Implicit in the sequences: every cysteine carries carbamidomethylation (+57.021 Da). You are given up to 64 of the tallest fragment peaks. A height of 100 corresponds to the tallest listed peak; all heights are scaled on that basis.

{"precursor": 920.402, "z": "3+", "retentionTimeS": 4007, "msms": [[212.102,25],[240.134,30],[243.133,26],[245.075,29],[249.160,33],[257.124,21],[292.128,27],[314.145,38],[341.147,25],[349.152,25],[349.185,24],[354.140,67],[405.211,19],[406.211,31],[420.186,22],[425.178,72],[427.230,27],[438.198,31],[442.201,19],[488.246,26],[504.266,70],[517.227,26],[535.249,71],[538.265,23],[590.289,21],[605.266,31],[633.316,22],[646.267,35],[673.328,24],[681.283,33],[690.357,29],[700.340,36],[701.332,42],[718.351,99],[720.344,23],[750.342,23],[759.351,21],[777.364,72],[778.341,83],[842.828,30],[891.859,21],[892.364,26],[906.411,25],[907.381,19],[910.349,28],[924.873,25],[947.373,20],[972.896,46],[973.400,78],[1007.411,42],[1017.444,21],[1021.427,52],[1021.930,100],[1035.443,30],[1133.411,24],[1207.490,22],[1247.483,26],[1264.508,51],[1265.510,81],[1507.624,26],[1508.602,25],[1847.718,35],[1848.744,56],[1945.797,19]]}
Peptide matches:
  IYQGAGGAPPPGGEGGEGGDEEGSEKDEL 99%
Modifications: none | Chemical formula: C114H171N31O49 | Monoisotopic mass: 2758.1842 Da | Explained intensity: 57% | Bond coverage: 14 of 28 | Protein match: HSPA5 (MEDL_40066, A0A8S3T5E1)
Fragment ions: 504.266 is y4; 633.316 is y5 +E; 720.344 is y6 +S; 777.364 is y7 +G; 906.411 is y8 +E; 1035.443 is y9 +E; 1207.490 is y11 +GD; 1264.508 is y12 +G; 1507.624 is y15 +GGE; 1847.718 is y19; 972.896 is y20++ +P; 1021.427 is y21++ +P; 405.211 is b3 +IYQ; 590.289 is b6 +GAG; 718.351 is b8 +GA; 243.133 is y2-H2O; 759.351 is y7-H2O; 1017.444 is y9-H2O; 1247.483 is y12-NH3; 700.340 is b8-H2O; 701.332 is b8-NH3; 249.160 is a2; 690.357 is a8; 212.102 is internal PGG; 257.124 is internal QGA; 314.145 is internal QGAG; 341.147 is internal PGGE; 349.152 is internal YQG; 349.185 is internal PPPG; 406.211 is internal PPPGG; 420.186 is internal YQGA; 438.198 is internal PPGGE; 535.249 is internal PPPGGE; 973.400 is y20++ 13C; 1021.930 is y21++ 13C

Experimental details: This one is from Mytilus edulis. Sample conditions: material: digestive gland mitochondria; extract: phosphoprotein enrichment; treatment: normoxic control. Protein cleavage by trypsin. Tandem mass spectra were obtained on Q Exactive.